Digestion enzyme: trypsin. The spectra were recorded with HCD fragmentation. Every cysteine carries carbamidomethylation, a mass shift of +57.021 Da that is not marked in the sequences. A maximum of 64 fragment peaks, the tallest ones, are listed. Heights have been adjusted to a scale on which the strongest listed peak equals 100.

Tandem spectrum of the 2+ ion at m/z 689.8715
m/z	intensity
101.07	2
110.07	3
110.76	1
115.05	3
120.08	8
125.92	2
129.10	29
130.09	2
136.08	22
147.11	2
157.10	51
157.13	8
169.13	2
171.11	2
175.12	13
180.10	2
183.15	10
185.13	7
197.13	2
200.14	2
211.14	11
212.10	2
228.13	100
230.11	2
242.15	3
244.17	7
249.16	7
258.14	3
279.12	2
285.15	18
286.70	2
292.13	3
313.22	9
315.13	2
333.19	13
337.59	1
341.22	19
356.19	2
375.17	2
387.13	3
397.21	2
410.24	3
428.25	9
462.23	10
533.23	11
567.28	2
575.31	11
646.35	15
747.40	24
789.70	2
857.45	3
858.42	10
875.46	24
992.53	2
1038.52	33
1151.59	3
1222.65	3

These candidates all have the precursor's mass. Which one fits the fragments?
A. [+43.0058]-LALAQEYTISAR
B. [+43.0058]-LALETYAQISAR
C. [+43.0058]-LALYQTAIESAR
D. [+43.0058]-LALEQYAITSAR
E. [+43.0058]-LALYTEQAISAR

Select C ([+43.0058]-LALYQTAIESAR). b and y ions with a match: 8 for A, 8 for B, 13 for C, 8 for D and 9 for E.

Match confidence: very high
Explained peaks: 101.07 = immonium Q; 129.10 = a_1; 136.08 = immonium Y; 157.10 = b_1; 157.13 = int(AL-CO); 175.12 = y_1; 185.13 = int(AL); 200.14 = a_2; 212.10 = int(QT-H2O); 228.13 = b_2; 230.11 = int(QT); 292.13 = int(YQ); 313.22 = a_3; 333.19 = y_3; 341.22 = b_3; 462.23 = y_4; 575.31 = y_5; 646.35 = y_6; 747.40 = y_7; 857.45 = y_8-H2O; 858.42 = y_8-NH3; 875.46 = y_8; 1038.52 = y_9; 1151.59 = y_10; 1222.65 = y_11